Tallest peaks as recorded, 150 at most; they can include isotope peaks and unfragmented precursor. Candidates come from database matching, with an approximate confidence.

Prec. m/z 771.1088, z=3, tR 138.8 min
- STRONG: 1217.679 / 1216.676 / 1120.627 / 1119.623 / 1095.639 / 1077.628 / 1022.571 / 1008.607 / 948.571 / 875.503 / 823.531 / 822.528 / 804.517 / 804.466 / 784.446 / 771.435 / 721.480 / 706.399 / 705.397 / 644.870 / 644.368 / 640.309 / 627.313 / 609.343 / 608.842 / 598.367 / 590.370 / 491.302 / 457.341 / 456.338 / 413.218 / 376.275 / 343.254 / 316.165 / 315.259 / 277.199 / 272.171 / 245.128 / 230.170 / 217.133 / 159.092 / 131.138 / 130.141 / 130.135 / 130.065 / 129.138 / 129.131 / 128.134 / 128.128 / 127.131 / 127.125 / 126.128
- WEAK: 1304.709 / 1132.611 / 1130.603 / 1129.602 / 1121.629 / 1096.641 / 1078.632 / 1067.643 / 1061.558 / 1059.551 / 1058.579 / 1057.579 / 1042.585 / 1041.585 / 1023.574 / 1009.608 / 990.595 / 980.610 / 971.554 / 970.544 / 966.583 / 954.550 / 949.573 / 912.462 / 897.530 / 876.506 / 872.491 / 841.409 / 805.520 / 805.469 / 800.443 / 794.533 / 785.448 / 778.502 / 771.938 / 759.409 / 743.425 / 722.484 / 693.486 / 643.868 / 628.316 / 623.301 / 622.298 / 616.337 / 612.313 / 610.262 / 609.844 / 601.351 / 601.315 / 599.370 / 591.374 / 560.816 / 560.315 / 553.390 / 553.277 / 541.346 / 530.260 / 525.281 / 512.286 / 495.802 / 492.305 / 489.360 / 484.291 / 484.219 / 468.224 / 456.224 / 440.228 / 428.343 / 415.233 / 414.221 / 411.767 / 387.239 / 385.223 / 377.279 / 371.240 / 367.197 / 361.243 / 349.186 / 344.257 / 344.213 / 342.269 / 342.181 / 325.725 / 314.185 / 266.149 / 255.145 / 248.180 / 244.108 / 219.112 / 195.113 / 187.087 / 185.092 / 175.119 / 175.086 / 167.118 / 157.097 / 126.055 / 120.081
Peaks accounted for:
- 376.275: y1
- 491.302: y2
- 590.370: y3
- 705.397: y4
- 804.466: y5
- 875.503: y6
- 1022.571: y7
- 1119.623: y8
- 560.315: y8^2
- 1216.676: y9
- 608.842: y9^2
- 343.254: b1
- 456.338: b2
- 553.390: b3
- 721.480: b5
- 822.528: b6
- 1008.607: b7
- 1095.639: b8
- 804.517: b6-H2O
- 990.595: b7-H2O
- 1077.628: b8-H2O
- 315.259: a1
- 428.343: a2
- 693.486: a5
- 794.533: a6
- 980.610: a7
- 1067.643: a8
- 157.097: int(SP-CO)
- 167.118: int(PP-CO)
- 185.092: int(SP)
- 195.113: int(PP)
- 217.133: int(PF-CO)
- 219.112: int(FA)
- 245.128: int(PF)
- 266.149: int(PPA)
- 316.165: int(PFA)
- 342.181: int(PPF)
- 367.197: int(PPAT)
- 413.218: int(PPFA)
- 415.233: int(PFAV)
- 456.224: int(PATW)
- 468.224: int(WSPP)
- 512.286: int(PPFAV)
- 530.260: int(PFAVD)
- 553.277: int(PPATW)
- 627.313: int(PPFAVD)
- 640.309: int(PPATWS)
- 120.081: Imm-F
- 159.092: Imm-W
- 230.170: cleaved tag
- 126.128: tag reporter
- 127.125: tag reporter
- 127.131: tag reporter
- 128.128: tag reporter
- 128.134: tag reporter
- 129.131: tag reporter
- 129.138: tag reporter
- 130.135: tag reporter
- 130.141: tag reporter
- 131.138: tag reporter
- 344.257: b1+i
- 377.279: y1+i
- 414.221: int(PPFA)+i
- 457.341: b2+i
- 492.305: y2+i
- 560.816: y8^2+i
- 591.374: y3+i
- 609.343: y9^2+i
- 609.844: y9^2+2i
- 628.316: int(PPFAVD)+i
- 706.399: y4+i
- 722.484: b5+i
- 805.469: y5+i
- 805.520: b6-H2O+i
- 823.531: b6+i
- 876.506: y6+i
- 1009.608: b7+i
- 1023.574: y7+i
- 1078.632: b8-H2O+i
- 1096.641: b8+i
- 1120.627: y8+i
- 1121.629: y8+2i
- 1217.679: y9+i
Candidate: (+229.16)-ILPPATWSPPFAVDVDK(+229.16) [firm, 99%]
PTMs: a TMT 6/10/11-plex tag on the N-terminus and a TMT 6/10/11-plex tag on K17 | Chemical formula: C105[13C]8H173N21[15N]2O28 | Calculated monoisotopic mass: 2310.3030 Da | Precursor error: +0.7 ppm | Matched intensity: 73% | Protein match: Lysine-specific demethylase 5 (Kdm5, Q9VMJ7) | Observed mass: 2310.305 Da

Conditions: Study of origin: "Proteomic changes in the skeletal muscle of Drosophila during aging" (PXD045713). Source organism: Drosophila melanogaster. Experimental condition: run type: fraction series; strain: w1118; material: thorax (skeletal muscle), male; mixed conditions: age 1 week and 8 weeks; fraction: 12. Proteins were cut into peptides with trypsin. For these measurements the instrument was Orbitrap Fusion and fragmentation was done by HCD.